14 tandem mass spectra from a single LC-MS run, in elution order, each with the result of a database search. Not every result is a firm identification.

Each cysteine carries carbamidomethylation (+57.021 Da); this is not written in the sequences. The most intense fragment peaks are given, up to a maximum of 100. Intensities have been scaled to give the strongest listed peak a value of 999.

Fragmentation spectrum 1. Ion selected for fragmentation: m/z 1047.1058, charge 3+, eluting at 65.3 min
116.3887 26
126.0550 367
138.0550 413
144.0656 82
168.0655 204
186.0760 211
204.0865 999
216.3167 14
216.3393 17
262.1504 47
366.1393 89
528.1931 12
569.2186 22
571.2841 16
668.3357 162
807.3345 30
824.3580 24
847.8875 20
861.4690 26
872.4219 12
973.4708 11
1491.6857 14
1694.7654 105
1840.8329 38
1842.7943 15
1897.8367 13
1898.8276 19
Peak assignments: {"HexNAc fragment oxonium": 138.06, "HexNAc fragment oxonium": 144.07, "HexNAc-2H2O oxonium": 168.07, "HexNAc-H2O oxonium": 186.08, "HexNAc oxonium": 204.09, "y2+": 262.15, "HexHexNAc oxonium": 366.14, "Hex2HexNAc oxonium": 528.19, "y5+": 571.28, "y6+": 668.34, "b7-NH3+": 807.33, "b7+": 824.36, "Y1++": 847.89, "y8+": 872.42, "y9+": 973.47, "Y0+": 1491.69, "Y1+": 1694.77, "Y1+Fuc+": 1840.83, "Y2+": 1897.84, "Y2+ isotope": 1898.83}
Rank 1: FEN[Glycan:HexNAc5Hex3Fuc1]QTGFPPPDSR, probability 0.90
Error: +1.1 ppm; Backbone bonds with an ion: 5 of 12; From protein: Versican core protein (VCAN, P13611); Order not fixed by the main ion series: F1-Q4, G6-F7, P9-D11, S12-R13

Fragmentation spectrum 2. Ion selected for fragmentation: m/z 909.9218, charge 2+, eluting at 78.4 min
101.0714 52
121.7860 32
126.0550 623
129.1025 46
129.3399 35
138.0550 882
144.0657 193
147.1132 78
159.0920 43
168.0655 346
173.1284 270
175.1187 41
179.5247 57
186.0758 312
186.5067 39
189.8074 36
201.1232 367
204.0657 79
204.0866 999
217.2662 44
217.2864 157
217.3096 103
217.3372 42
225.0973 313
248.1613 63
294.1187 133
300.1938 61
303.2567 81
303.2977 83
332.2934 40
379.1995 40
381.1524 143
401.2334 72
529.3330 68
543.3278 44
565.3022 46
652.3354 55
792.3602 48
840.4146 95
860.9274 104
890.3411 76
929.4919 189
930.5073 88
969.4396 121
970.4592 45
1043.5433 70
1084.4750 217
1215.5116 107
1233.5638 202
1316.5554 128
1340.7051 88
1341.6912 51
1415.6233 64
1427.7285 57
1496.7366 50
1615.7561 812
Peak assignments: {"y1-H2O+": 129.10, "HexNAc fragment oxonium": 138.06, "HexNAc fragment oxonium": 144.07, "y1+": 147.11, "HexNAc-2H2O oxonium": 168.07, "a2+": 173.13, "HexNAc-H2O oxonium": 186.08, "b2+": 201.12, "HexNAc oxonium": 204.09, "y2+": 248.16, "b3+": 300.19, "y3+": 379.20, "b4+": 401.23, "y5+": 565.30, "y6+": 652.34, "y8+": 840.41, "y9+": 969.44, "y10+": 1084.48, "y11+": 1215.51, "y12+": 1316.56, "y13+": 1415.62, "Y0+": 1615.76}
Rank 1: TVVTMDESTSSVMTK and O-linked sugar of composition HexNAc1 (+203.079 Da), position not fixed by the fragments, probability 0.90

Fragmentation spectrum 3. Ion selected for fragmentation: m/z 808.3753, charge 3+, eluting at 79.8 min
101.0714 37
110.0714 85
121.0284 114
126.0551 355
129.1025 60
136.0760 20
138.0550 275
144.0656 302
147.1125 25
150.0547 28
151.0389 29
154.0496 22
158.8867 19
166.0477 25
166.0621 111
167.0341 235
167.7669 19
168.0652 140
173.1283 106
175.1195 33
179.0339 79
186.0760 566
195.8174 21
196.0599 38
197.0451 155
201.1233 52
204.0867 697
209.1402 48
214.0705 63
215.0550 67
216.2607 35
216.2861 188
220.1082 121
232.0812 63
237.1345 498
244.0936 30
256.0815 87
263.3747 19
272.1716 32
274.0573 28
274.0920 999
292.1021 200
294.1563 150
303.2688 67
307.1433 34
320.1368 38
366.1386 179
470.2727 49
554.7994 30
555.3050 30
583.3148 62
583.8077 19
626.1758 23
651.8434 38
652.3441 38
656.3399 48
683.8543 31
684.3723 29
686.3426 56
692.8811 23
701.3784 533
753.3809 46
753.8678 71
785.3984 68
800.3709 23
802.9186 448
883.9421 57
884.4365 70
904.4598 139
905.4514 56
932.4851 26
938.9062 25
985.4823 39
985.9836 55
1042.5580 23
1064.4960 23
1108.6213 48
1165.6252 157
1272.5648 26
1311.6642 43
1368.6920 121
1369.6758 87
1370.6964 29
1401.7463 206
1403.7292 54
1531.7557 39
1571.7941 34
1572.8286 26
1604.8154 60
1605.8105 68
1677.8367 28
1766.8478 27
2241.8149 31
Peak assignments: {"imm. H": 110.07, "HexNAc fragment oxonium": 138.06, "HexNAc fragment oxonium": 144.07, "HexNAc-2H2O oxonium": 168.07, "y1+": 175.12, "HexNAc-H2O oxonium": 186.08, "HexNAc oxonium": 204.09, "a2+": 209.14, "b2+": 237.13, "y2+": 272.17, "NeuAc-H2O oxonium": 274.09, "NeuAc oxonium": 292.10, "b3+": 294.16, "HexHexNAc oxonium": 366.14, "y4+": 470.27, "y10++": 554.80, "y10++ isotope": 555.31, "y11++": 583.31, "y12++": 651.84, "y12++ isotope": 652.34, "Y0++": 701.38, "Y1++": 802.92, "b9+": 932.49, "y11+": 1165.63, "Y0+": 1401.75, "Y1+": 1604.82, "Y1+ isotope": 1605.81}
Rank 1: VHGPPTETLPTPR with O-linked sugar of composition HexNAc2Hex2NeuAc1 (+1021.360 Da) (unlocalised), probability 0.90

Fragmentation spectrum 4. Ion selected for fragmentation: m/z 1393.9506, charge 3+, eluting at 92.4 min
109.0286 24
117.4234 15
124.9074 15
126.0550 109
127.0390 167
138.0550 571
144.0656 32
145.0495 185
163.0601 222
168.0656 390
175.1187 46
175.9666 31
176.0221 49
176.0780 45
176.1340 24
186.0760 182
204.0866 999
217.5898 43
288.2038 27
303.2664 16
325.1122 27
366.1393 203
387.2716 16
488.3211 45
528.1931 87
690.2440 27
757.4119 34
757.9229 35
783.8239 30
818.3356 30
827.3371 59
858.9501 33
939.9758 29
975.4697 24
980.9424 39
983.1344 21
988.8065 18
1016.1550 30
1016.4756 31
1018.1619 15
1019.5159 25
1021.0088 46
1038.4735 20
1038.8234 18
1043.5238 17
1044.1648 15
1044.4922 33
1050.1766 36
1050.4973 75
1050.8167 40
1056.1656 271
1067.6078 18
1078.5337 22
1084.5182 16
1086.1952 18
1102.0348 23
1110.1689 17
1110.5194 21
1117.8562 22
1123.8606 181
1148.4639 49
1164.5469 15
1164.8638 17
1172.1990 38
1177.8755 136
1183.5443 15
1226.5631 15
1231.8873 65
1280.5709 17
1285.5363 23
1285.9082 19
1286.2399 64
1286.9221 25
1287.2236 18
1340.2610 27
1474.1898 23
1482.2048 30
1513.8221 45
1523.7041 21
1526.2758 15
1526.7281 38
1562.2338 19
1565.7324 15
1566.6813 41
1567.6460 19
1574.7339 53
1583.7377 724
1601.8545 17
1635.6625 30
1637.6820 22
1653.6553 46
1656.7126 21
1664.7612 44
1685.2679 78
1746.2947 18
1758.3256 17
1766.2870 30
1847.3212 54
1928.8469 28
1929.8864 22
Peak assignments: {"HexNAc fragment oxonium": 138.06, "HexNAc fragment oxonium": 144.07, "HexNAc-2H2O oxonium": 168.07, "y1+": 175.12, "HexNAc-H2O oxonium": 186.08, "HexNAc oxonium": 204.09, "y2+": 288.20, "HexHexNAc oxonium": 366.14, "y3+": 387.27, "y4+": 488.32, "Hex2HexNAc oxonium": 528.19, "b14++": 783.82, "b15-H2O++": 818.34, "b15++": 827.34, "b18++": 980.94, "Y1+++": 1056.17, "Y2+++": 1123.86, "b10+": 1148.46, "Y3+++": 1177.88, "Y4+++": 1231.89, "b24-NH3++": 1280.57, "b11+": 1285.54, "Y5+++": 1285.91, "Y5+++ isotope": 1286.24, "Y0++": 1482.20, "Y1++": 1583.74, "b15-H2O+": 1635.66, "b15+": 1653.66, "Y2++": 1685.27, "Y3++": 1766.29, "Y4++": 1847.32}
Rank 1: DEGTYTCALHHSGHSPPISSQN[Glycan:HexNAc2Hex5]VTVLR, probability 0.90
Error: +1.9 ppm; Backbone bonds with an ion: 9 of 26; From protein: Thy-1 membrane glycoprotein (THY1, P04216); Order not fixed by the main ion series: D1-H10, S12-H14, P16-I18, S19-V23

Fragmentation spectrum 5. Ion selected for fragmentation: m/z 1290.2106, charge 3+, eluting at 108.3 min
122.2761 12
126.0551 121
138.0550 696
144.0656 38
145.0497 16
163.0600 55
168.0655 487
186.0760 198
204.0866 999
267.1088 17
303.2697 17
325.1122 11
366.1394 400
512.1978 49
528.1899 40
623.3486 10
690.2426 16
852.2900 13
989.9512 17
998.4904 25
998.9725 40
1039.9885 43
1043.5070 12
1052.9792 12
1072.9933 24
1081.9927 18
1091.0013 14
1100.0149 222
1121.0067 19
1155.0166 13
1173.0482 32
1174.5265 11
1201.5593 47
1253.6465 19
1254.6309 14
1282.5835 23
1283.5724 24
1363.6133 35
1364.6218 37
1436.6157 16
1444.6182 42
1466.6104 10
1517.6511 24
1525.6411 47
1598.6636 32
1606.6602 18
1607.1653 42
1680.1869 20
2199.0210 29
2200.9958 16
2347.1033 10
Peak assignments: {"HexNAc fragment oxonium": 138.06, "HexNAc fragment oxonium": 144.07, "HexNAc-2H2O oxonium": 168.07, "HexNAc-H2O oxonium": 186.08, "HexNAc oxonium": 204.09, "b2+": 267.11, "HexHexNAc oxonium": 366.14, "Hex2HexNAc oxonium": 528.19, "y5+": 623.35, "Y0++": 998.49, "y8+": 1043.51, "Y1++": 1100.01, "Y2++": 1201.56, "y10+": 1253.65, "Y3++": 1282.58, "Y4++": 1363.61, "Y5++": 1444.62, "Y1+": 2199.02}
Rank 1: HENTSSSPIQYEFSLTR with an N-glycan of about 1873 Da, composition not settled, probability 0.90

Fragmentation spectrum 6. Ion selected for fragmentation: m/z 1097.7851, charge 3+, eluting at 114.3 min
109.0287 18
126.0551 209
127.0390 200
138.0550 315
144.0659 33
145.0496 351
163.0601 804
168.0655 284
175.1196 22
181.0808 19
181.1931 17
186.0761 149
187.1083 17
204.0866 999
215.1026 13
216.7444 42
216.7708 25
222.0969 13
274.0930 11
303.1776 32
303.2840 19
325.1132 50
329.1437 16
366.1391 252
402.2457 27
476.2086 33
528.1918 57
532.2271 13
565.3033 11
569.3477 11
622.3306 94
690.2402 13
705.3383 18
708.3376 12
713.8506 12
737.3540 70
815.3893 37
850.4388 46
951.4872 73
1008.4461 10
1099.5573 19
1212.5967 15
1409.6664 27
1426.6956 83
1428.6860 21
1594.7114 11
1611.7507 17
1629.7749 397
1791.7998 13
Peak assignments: {"HexNAc fragment oxonium": 138.06, "HexNAc fragment oxonium": 144.07, "HexNAc-2H2O oxonium": 168.07, "y1+": 175.12, "HexNAc-H2O oxonium": 186.08, "a2+": 187.11, "HexNAc oxonium": 204.09, "b2+": 215.10, "y2+": 303.18, "b3+": 329.14, "HexHexNAc oxonium": 366.14, "y3+": 402.25, "b4+": 476.21, "Hex2HexNAc oxonium": 528.19, "y4+": 565.30, "y5+": 622.33, "Y0++": 713.85, "y6+": 737.35, "Y1++": 815.39, "y7+": 850.44, "y8+": 951.49, "y10+": 1212.60, "Y0+": 1426.70, "Y1+": 1629.77}
Rank 1: DVN[Glycan:HexNAc2Hex9]FTLDGYVQR, probability 0.90
Error: +3.2 ppm; Backbone bonds with an ion: 10 of 11; From protein: Contactin-associated protein 1 (CNTNAP1, P78357); Order not fixed by the main ion series: D1-V2

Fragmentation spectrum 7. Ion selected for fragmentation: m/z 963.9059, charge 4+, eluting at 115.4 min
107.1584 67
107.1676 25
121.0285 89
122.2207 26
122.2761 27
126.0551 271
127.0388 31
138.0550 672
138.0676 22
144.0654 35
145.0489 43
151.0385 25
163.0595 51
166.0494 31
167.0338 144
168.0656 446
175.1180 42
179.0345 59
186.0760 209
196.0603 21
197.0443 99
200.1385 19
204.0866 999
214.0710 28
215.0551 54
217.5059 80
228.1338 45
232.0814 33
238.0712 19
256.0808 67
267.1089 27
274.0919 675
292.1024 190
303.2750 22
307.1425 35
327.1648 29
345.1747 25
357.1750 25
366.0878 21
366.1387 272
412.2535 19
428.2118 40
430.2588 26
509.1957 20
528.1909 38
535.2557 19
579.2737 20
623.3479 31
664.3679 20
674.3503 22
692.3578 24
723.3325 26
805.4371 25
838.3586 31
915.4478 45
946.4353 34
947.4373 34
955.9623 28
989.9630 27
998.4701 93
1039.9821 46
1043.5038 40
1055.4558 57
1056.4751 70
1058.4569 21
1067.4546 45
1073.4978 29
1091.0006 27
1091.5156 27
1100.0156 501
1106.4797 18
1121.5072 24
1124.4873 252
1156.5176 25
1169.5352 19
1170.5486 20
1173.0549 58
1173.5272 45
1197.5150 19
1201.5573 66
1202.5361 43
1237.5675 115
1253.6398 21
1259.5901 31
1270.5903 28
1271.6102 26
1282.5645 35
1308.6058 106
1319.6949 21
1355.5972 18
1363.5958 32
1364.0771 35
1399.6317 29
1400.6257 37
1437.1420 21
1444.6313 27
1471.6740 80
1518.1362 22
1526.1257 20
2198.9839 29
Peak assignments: {"HexNAc fragment oxonium": 138.06, "HexNAc fragment oxonium": 144.07, "HexNAc-2H2O oxonium": 168.07, "y1+": 175.12, "HexNAc-H2O oxonium": 186.08, "HexNAc oxonium": 204.09, "b2+": 267.11, "NeuAc-H2O oxonium": 274.09, "NeuAc oxonium": 292.10, "HexHexNAc oxonium": 366.14, "Hex2HexNAc oxonium": 528.19, "y5+": 623.35, "y7+": 915.45, "Y0++": 998.47, "y8+": 1043.50, "Y1++": 1100.02, "Y2++": 1201.56, "y10+": 1253.64, "Y3++": 1282.56, "b12-H2O+": 1355.60, "Y4++": 1363.60, "Y5++": 1444.63, "Y1+": 2198.98}
Rank 1: HEN[Glycan:HexNAc3Hex5Fuc1NeuAc1]TSSSPIQYEFSLTR, probability 0.90
Error: +1.4 ppm; Backbone bonds with an ion: 6 of 16; From protein: Thy-1 membrane glycoprotein (THY1, P04216); Order not fixed by the main ion series: H1-E2, N3-S7, P8-I9, Y11-E12, F13-T16

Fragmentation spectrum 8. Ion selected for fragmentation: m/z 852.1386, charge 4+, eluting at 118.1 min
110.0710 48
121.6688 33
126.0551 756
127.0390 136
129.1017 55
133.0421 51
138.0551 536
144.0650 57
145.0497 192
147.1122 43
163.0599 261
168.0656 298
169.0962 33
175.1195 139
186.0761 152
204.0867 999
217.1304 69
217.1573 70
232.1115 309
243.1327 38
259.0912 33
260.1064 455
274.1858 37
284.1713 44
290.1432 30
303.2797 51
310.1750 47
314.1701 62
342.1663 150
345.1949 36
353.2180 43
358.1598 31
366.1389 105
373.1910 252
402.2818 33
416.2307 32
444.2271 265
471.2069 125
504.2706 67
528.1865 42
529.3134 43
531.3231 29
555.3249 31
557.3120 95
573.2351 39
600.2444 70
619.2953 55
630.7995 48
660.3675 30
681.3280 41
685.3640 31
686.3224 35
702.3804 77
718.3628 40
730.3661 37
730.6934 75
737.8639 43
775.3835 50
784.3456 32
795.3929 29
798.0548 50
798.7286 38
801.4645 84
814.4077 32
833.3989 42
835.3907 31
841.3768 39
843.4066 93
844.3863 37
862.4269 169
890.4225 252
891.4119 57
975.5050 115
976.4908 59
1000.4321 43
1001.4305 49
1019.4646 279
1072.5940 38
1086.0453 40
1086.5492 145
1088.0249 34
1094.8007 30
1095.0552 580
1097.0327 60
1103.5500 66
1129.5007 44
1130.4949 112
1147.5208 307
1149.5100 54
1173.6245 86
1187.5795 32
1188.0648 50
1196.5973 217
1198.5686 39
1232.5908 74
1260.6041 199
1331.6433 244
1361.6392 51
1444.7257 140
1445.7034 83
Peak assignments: {"imm. H": 110.07, "y1-H2O+": 129.10, "HexNAc fragment oxonium": 138.06, "HexNAc fragment oxonium": 144.07, "y1+": 147.11, "HexNAc-2H2O oxonium": 168.07, "HexNAc-H2O oxonium": 186.08, "HexNAc oxonium": 204.09, "y2+": 284.17, "HexHexNAc oxonium": 366.14, "Hex2HexNAc oxonium": 528.19, "y5+": 555.32, "b5+": 573.24, "y6-NH3+": 685.36, "b6+": 686.32, "y6+": 702.38, "Y0+++": 730.37, "Y1+++": 798.05, "y7+": 801.46, "y10+": 1072.59, "Y0++": 1095.06, "Y1++": 1196.60}
Rank 1: N[Glycan:HexNAc2Hex5]SSFHLNSETGTLVFTAVHK, probability 0.90
Error: +3.3 ppm; Backbone bonds with an ion: 8 of 19; From protein: Junctional adhesion molecule C (JAM3, Q9BX67); Order not fixed by the main ion series: N1-H5, N7-T10, G11-L13, T16-V18

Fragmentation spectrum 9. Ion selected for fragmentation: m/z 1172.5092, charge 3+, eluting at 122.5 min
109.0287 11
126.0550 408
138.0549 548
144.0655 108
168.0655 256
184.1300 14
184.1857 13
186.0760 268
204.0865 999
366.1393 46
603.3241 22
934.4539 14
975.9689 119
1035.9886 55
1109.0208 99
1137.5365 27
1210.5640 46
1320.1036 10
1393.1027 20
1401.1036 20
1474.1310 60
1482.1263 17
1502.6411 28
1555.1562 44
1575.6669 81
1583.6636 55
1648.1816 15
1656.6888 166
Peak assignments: -
Rank 1: none found

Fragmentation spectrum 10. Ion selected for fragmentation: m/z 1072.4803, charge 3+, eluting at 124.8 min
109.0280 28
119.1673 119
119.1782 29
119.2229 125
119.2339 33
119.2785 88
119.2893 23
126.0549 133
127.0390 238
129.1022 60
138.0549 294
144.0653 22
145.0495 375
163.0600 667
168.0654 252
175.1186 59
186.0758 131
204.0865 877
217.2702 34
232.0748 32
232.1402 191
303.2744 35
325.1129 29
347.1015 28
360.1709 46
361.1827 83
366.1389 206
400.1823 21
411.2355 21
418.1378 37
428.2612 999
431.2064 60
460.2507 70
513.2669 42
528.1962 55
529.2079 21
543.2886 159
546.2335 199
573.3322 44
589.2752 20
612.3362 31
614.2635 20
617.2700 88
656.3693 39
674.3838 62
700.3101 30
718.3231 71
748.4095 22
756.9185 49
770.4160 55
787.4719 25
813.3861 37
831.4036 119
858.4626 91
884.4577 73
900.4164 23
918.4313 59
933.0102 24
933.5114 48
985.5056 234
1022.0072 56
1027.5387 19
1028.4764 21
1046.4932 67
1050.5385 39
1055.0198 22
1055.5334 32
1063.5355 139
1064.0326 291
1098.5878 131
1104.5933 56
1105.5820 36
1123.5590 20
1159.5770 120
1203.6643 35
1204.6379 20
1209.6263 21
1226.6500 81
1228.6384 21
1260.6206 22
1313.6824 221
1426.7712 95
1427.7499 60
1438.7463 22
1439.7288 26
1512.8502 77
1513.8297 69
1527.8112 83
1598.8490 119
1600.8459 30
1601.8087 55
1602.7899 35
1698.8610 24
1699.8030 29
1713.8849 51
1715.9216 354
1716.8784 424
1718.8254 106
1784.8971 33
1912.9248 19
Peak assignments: {"HexNAc fragment oxonium": 138.05, "HexNAc fragment oxonium": 144.07, "HexNAc-2H2O oxonium": 168.07, "y1+": 175.12, "HexNAc-H2O oxonium": 186.08, "HexNAc oxonium": 204.09, "y2+": 232.14, "y3+": 361.18, "HexHexNAc oxonium": 366.14, "b4+": 400.18, "y4+": 460.25, "b5+": 513.27, "Hex2HexNAc oxonium": 528.20, "y5+": 573.33, "b6+": 612.34, "y6-H2O+": 656.37, "y6+": 674.38, "Y0++": 756.92, "y7+": 787.47, "Y1++": 858.46, "Y0+": 1512.85, "Y1+": 1715.92}
Rank 1: VDGQLVN[Glycan:HexNAc2Hex8]LTLVEGR, probability 0.90
Error: +2.2 ppm; Backbone bonds with an ion: 10 of 13; From protein: Contactin-associated protein 1 (CNTNAP1, P78357); Order not fixed by the main ion series: V1-Q4

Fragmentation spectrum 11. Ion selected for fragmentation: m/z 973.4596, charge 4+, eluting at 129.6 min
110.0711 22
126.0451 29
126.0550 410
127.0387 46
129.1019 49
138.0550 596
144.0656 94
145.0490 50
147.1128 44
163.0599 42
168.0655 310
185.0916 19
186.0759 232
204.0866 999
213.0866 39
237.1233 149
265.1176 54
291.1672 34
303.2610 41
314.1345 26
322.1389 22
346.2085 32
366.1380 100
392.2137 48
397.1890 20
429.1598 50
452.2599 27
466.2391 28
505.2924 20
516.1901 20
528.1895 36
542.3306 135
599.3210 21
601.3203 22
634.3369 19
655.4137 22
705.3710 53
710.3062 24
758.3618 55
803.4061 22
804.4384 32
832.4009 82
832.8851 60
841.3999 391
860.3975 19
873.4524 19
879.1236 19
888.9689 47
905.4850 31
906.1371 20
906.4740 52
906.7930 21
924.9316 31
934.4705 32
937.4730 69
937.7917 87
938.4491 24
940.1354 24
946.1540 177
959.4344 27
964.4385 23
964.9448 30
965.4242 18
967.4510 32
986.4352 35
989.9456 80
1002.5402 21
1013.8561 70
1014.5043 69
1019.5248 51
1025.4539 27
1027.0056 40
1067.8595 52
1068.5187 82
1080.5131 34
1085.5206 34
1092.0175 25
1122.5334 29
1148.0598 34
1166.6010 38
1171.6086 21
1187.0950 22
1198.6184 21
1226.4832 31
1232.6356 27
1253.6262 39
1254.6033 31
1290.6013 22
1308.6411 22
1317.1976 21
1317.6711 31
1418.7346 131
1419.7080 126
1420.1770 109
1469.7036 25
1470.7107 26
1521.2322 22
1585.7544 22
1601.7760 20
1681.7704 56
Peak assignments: {"imm. H": 110.07, "y1-H2O+": 129.10, "HexNAc fragment oxonium": 138.06, "HexNAc fragment oxonium": 144.07, "y1+": 147.11, "HexNAc-2H2O oxonium": 168.07, "HexNAc-H2O oxonium": 186.08, "HexNAc oxonium": 204.09, "y3+": 346.21, "HexHexNAc oxonium": 366.14, "b5+": 466.24, "Hex2HexNAc oxonium": 528.19, "y5+": 542.33, "y6+": 655.41, "b7+": 710.31, "b16-NH3++": 860.40, "Y1+++": 946.15, "Y2+++": 1013.86, "Y3+++": 1067.86, "b10+": 1085.52, "b11+": 1198.62, "Y0++": 1317.20, "b12-H2O+": 1317.67, "y13-NH3+": 1418.73}
Rank 1: GSALHEDIYVLHEN[Glycan:HexNAc3Hex4]GTLEIPVAQK, probability 0.90
Error: +2.6 ppm; Backbone bonds with an ion: 8 of 23; From protein: Neuronal cell adhesion molecule (NRCAM, Q92823); Order not fixed by the main ion series: G1-H5, E6-D7, I8-V10, H12-E18, P20-V21, A22-Q23

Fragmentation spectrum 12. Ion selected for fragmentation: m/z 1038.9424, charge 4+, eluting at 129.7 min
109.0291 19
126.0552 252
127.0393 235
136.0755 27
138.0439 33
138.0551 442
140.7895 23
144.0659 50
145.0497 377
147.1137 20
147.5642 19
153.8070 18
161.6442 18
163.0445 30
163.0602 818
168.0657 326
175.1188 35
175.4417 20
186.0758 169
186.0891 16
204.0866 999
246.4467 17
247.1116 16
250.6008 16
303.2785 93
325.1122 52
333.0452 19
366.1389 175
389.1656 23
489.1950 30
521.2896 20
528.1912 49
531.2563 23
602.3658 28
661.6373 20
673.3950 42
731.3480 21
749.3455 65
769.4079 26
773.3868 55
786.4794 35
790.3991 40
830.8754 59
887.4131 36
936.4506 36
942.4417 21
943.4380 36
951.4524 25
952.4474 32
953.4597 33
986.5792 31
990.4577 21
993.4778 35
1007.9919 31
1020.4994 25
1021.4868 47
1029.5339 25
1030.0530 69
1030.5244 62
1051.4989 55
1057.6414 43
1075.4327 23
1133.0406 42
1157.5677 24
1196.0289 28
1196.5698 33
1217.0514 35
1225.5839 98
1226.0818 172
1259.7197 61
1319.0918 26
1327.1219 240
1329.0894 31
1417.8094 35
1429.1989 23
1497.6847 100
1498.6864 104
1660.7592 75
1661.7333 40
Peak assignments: {"imm. Y": 136.08, "HexNAc fragment oxonium": 138.06, "HexNAc fragment oxonium": 144.07, "y1+": 147.11, "HexNAc-2H2O oxonium": 168.07, "HexNAc-H2O oxonium": 186.08, "b2+": 186.09, "HexNAc oxonium": 204.09, "HexHexNAc oxonium": 366.14, "y5+": 521.29, "Hex2HexNAc oxonium": 528.19, "b5-H2O+": 531.26, "y13++": 749.35, "y7+": 769.41, "b7-NH3+": 773.39, "b7+": 790.40, "y14++": 830.88, "y15++": 887.41, "b8-NH3+": 936.45, "y16-H2O++": 942.44, "y16++": 951.45, "b8+": 953.46, "y17++": 1007.99, "y18++": 1051.50, "y19++": 1133.04, "Y0++": 1225.58, "Y0++ isotope": 1226.08, "Y1++": 1327.12, "y13+": 1497.68, "y13+ isotope": 1498.69, "y14+": 1660.76}
Rank 1: AN[Glycan:HexNAc2Hex8]YSLQIYPDESHYFTSSSLK, probability 0.90
Error: +3.7 ppm; Backbone bonds with an ion: 10 of 20; From protein: A-type potassium channel modulatory protein DPP6 (DPP6, P42658); Order not fixed by the main ion series: A1-N2, P9-Y14, F15-T16, S17-L20

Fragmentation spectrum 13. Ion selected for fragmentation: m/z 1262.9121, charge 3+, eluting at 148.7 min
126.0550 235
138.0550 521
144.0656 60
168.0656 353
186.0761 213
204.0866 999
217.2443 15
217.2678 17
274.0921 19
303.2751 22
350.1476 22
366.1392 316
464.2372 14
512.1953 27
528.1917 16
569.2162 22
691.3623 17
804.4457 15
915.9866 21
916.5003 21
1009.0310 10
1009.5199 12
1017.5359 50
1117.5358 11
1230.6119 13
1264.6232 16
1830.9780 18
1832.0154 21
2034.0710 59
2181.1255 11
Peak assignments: {"HexNAc fragment oxonium": 138.06, "HexNAc fragment oxonium": 144.07, "HexNAc-2H2O oxonium": 168.07, "HexNAc-H2O oxonium": 186.08, "HexNAc oxonium": 204.09, "b3+": 350.15, "HexHexNAc oxonium": 366.14, "HexHexNAcFuc oxonium": 512.20, "Hex2HexNAc oxonium": 528.19, "Y0++": 915.99, "Y1++": 1017.54, "b10+": 1117.54, "b11+": 1230.61, "Y0+": 1830.98, "Y1+": 2034.07}
Rank 1: FAMLANNNLQILNINK, glycosylated (about 1956 Da of glycan, composition uncertain), probability 0.90

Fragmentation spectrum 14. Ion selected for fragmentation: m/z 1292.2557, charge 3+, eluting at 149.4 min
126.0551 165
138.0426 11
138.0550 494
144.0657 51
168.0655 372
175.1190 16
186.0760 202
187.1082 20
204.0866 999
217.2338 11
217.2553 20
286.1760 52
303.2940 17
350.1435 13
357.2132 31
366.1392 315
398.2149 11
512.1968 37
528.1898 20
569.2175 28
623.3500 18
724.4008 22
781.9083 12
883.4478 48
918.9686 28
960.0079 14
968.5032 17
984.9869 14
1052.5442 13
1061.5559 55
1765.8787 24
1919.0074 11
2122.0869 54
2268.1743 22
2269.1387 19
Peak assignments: {"HexNAc fragment oxonium": 138.06, "HexNAc fragment oxonium": 144.07, "HexNAc-2H2O oxonium": 168.07, "y1+": 175.12, "HexNAc-H2O oxonium": 186.08, "b2+": 187.11, "HexNAc oxonium": 204.09, "b3+": 286.18, "b4+": 357.21, "HexHexNAc oxonium": 366.14, "HexHexNAcFuc oxonium": 512.20, "Hex2HexNAc oxonium": 528.19, "y5+": 623.35, "y6+": 724.40, "y15++": 781.91, "Y0++": 960.01, "b11+": 968.50, "Y1++": 1061.56, "Y0+": 1919.01, "Y1+": 2122.09, "Y1+Fuc+": 2268.17}
Rank 1: SVVAPATDGGLNLTSTFLR, glycosylated (about 1956 Da of glycan, composition uncertain), probability 0.90

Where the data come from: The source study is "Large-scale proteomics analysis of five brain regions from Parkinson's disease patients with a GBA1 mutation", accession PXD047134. Taxonomy: Homo sapiens. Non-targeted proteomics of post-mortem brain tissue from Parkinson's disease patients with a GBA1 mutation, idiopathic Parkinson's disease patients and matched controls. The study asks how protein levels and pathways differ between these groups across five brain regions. Recorded for this sample: material: brain tissue; clinical group: control. Digested with trypsin. Fragmentation: HCD; instrument: Q Exactive HF.